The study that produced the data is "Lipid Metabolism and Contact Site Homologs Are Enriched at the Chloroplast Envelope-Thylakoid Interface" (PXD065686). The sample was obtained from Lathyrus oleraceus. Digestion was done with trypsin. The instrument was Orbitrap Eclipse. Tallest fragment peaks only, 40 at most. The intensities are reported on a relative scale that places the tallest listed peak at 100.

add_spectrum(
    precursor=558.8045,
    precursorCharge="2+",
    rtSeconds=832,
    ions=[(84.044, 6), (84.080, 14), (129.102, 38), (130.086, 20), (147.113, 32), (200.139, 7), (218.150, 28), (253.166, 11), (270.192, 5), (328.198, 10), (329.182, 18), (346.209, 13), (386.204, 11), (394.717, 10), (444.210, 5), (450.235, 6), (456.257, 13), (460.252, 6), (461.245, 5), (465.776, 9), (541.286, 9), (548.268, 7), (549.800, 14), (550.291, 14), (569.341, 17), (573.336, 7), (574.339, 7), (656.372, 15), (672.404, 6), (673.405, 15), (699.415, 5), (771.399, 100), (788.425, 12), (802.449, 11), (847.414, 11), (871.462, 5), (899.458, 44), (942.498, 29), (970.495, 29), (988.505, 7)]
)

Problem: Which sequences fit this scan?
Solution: LRGEISDQAK
Estimated confidence: confident

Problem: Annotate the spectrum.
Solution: 84.044 imm. E-H2O, 84.080 imm. K-NH3, 129.102 y1-H2O, 130.086 y1-NH3, 147.113 y1, 200.139 y2-H2O, 218.150 y2, 253.166 b2-NH3, 270.192 b2, 328.198 y3-H2O, 329.182 y3-NH3, 346.209 y3, 386.204 b7²⁺, 444.210 y4-NH3, 450.235 b8²⁺, 456.257 b4, 548.268 y5, 549.800 parent-H2O²⁺, 550.291 parent-NH3²⁺, 569.341 b5, 656.372 b6, 771.399 b7, 847.414 y8, 871.462 a8, 899.458 b8, 942.498 a9, 970.495 b9

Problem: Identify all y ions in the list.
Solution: y1, y2, y3, y5 and y8.

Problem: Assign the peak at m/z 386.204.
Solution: Ion b7²⁺ is the peak at m/z 386.204: the first 7 residues (LRGEISD), charge 2+.

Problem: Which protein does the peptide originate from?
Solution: Peptidase S49 domain-containing protein (KIW84_010733, A0A9D4YPC1, Pisum sativum), residues 136 to 145.